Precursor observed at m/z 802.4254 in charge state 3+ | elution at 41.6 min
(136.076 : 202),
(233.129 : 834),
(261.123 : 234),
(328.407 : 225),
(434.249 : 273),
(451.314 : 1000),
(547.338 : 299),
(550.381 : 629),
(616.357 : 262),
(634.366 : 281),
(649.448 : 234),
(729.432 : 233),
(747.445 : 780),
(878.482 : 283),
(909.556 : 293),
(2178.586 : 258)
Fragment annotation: y1 451.31; b4 747.45; y2 550.38; b2 547.34; y5 909.56; b5 878.48; b3 634.37; b1 434.25; b3-H2O 616.36; int. PY 261.12; y3 649.45; b4-H2O 729.43; imm(Y) 136.08
Call: [iTRAQ8plex]-EISIMQQC[Carbamidomethyl]DSPYVVK[iTRAQ8plex]
Match confidence: 0.99
PTMs: an iTRAQ 8-plex tag on the N-terminus, carbamidomethylation on C8 and an iTRAQ 8-plex tag on K15
Formula: C91[13C]14H173N25[15N]2O32S2
Monoisotopic mass: 2404.2592 Da
Precursor mass error: -2.0 ppm
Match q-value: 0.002
Source protein: Serine/threonine-protein kinase 3 (STK3, A0A346B536)
Protein's organism: Ctenopharyngodon idella
Measured neutral mass: 2404.254 Da
Order not shown by the fragments: Q6-S10, P11-Y12

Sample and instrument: For digestion, trypsin was used. What were the spectra measured on? Q Exactive.